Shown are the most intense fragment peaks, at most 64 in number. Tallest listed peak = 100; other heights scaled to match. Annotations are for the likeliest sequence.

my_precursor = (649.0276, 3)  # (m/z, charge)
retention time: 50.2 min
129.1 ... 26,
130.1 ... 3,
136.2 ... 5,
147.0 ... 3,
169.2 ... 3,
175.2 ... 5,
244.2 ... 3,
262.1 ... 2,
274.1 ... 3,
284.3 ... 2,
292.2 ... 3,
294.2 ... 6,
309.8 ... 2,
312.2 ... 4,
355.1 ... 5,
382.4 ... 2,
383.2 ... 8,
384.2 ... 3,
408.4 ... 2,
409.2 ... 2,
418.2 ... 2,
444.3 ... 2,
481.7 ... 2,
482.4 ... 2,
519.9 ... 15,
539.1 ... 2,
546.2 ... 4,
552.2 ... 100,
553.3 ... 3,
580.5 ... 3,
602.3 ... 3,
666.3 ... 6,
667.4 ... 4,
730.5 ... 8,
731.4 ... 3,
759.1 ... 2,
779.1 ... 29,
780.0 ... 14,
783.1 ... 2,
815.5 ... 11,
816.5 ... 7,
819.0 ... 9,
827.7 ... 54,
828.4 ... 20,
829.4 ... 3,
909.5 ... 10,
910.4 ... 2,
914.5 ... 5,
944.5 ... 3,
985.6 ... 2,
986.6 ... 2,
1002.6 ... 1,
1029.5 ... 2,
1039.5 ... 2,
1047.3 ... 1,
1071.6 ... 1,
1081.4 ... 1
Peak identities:
175.2	y1 +R
666.3	y12²⁺
730.5	y13²⁺ +Q
779.1	y14²⁺ +P
519.9	y14³⁺
827.7	y15²⁺ +P
552.2	y15³⁺
292.2	b2 +KY
274.1	b2-H2O
828.4	a7
909.5	y16²⁺ or b8-H2O
136.2	immonium Y
Top candidate: KYPPQEIAMATVTALRR
P(correct): 0.99
Molecular formula: C86H145N25O24S | Explained intensity: 59% | Backbone bonds with an ion: 5 of 16 | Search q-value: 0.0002

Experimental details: Organism(s): Xenopus laevis. Conditions of this sample: material: egg extract; extract: biotinylated H3.3 N-terminal tail peptide pull-down, streptavidin beads. The protease here was trypsin. Spectra were acquired by HCD fragmentation; the instrument was Orbitrap Fusion. Fragment tolerance: 0.5 m/z.